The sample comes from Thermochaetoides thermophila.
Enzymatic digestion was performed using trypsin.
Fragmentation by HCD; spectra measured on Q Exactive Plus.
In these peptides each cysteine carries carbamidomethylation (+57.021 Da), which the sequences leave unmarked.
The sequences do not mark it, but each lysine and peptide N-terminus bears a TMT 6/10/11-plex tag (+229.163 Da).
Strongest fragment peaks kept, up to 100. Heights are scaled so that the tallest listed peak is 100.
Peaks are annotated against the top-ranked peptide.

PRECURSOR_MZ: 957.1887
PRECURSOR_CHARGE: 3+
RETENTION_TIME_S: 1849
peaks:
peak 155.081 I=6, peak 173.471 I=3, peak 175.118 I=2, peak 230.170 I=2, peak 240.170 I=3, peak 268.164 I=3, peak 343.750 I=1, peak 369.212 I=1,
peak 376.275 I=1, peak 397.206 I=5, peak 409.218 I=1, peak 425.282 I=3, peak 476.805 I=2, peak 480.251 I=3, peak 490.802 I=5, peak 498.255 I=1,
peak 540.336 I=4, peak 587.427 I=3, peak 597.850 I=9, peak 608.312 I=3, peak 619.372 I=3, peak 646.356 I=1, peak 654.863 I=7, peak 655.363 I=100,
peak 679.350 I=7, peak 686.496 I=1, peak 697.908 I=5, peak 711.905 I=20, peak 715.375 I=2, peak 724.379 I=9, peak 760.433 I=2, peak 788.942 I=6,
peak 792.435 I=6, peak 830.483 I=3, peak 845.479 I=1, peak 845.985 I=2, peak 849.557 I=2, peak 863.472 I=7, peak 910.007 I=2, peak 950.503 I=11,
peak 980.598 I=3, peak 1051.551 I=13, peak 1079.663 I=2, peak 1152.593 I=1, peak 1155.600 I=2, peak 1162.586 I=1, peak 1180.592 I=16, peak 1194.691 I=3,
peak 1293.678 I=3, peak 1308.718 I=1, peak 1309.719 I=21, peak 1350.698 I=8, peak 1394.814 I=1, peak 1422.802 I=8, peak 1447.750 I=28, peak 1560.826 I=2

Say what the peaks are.
175.118 y1, 409.218 y3, 480.251 y4, 608.312 y5, 679.350 y6, 792.435 y7, 863.472 y8, 950.503 y9, 1051.551 y10, 1180.592 y11, 1293.678 y12, 1350.698 y13, 1447.750 y14, 724.379 y14(2+), 1560.826 y15, 587.427 b1, 686.496 b2, 343.750 b2(2+), 849.557 b3, 425.282 b3(2+), 980.598 b4, 490.802 b4(2+), 1079.663 b5, 540.336 b5(2+), 1194.691 b6, 597.850 b6(2+), 1309.719 b7, 655.363 b7(2+), 1422.802 b8, 711.905 b8(2+), 760.433 b9(2+), 788.942 b10(2+), 845.479 b11(2+), 910.007 b12(2+), 1162.586 y11-H2O, 715.375 y14-H2O(2+), 646.356 b7-H2O(2+), 1394.814 a8, 155.081 PG internal, 268.164 IPG internal, 397.206 PGIE internal, 498.255 PGIET internal, 230.170 tag ion, 845.985 b11(2+) isotope

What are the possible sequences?
KVYMVDDIPGIETSALAQAYAR
Assignment confidence: 0.99
Lower-ranked matches: none

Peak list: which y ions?
y1, y3, y4, y5, y6, y7, y8, y9, y10, y11, y12, y13, y14 and y15.

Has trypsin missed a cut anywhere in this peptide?
Number missed: 1, directly after K1.

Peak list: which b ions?
b1, b2, b3, b4, b5, b6, b7, b8, b9, b10, b11 and b12.